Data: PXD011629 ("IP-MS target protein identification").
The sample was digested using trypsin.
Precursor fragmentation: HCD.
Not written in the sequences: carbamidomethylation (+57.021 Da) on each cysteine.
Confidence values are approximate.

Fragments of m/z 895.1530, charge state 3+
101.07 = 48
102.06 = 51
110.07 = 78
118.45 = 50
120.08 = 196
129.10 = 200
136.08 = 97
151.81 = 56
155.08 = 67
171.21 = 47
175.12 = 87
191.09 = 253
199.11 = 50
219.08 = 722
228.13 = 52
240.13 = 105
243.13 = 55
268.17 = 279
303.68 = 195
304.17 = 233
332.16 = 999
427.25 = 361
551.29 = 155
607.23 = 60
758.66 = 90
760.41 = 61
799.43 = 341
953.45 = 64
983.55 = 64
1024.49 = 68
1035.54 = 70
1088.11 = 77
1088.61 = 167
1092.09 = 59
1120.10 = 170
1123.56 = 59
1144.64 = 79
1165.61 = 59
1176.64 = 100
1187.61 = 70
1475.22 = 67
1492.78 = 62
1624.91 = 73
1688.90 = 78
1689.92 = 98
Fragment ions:
- y_1, 175.12
- y_7, 953.45
- y_8, 1024.49
- y_9, 1123.56
- y_12, 1492.78
- y_14, 1688.90
- y_20²⁺, 1120.10
- y_21²⁺, 1176.64
- b_2, 219.08
- b_3, 332.16
- y_6-CH4SO, 760.41
- y_10-CH4SO, 1187.61
- y_14-CH4SO, 1624.91
- y_20-CH4SO²⁺, 1088.11
- y_21-CH4SO²⁺, 1144.64
- b_2-CH4SO, 155.08
- b_3-CH4SO, 268.17
- a_2, 191.09
- a_3, 304.17
- int QV, 228.13
- immonium Q, 101.07
- immonium E, 102.06
- immonium H, 110.07
- immonium F, 120.08
- y_20-CH4SO²⁺+i, 1088.61
- y_14+i, 1689.92
Best hit: M[Oxidation]ALIGLGVSHPVLKQVAEQFLNM[Oxidation]R, fairly high, 90%
Modified residues: oxidation on M1 and oxidation on M23; Formula: C119H199N33O33S2; Backbone bonds with an ion: 9 of 23; From protein: Cytochrome b-c1 complex subunit 2, mitochondrial (UQCRC2, P22695); Position in protein: 218-241; Species: Homo sapiens; Precursor neutral mass: 2682.437 Da; Stretches of unproven order: M1-A2, G5-H10, P11-V12, L13-Q15, E18-M23